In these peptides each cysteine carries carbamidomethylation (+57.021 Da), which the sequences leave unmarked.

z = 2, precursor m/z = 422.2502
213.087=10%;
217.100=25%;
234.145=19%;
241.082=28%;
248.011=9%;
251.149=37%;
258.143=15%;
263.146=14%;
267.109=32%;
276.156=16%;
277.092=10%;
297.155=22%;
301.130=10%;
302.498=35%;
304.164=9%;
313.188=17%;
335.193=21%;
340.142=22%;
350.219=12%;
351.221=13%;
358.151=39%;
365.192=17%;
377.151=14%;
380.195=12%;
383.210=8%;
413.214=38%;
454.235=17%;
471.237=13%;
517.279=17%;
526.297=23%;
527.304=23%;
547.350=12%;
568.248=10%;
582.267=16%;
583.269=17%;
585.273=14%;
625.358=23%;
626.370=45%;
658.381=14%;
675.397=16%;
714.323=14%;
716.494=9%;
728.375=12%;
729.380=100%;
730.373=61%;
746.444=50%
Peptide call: PAQLVTSK
How sure: secure
Close rivals: none
Modified residues: none | Elemental formula: C37H66N10O12 | Calculated mass: 842.4862 Da | Error: -0.4 ppm | Protein: Polypeptide N-acetylgalactosaminyltransferase 16 (GALNT16, Q8N428) | Organism: Homo sapiens | Order taken from the database: L4-V5, S7-K8
Assignments:
* 234.145 = y2+
* 297.155 = b3+
* 335.193 = y3+
* 547.350 = y5+
* 658.381 = y6-NH3+
* 675.397 = y6+
* 746.444 = y7+

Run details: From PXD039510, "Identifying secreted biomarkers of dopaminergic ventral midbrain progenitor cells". Species of origin: Homo sapiens. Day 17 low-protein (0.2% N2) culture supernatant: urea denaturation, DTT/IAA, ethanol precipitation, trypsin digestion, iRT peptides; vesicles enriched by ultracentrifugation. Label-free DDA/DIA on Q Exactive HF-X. Experimental condition: method: label-free LC-MS/MS, Q Exactive HF-X. The enzyme used for digestion was trypsin. Fragmentation: HCD.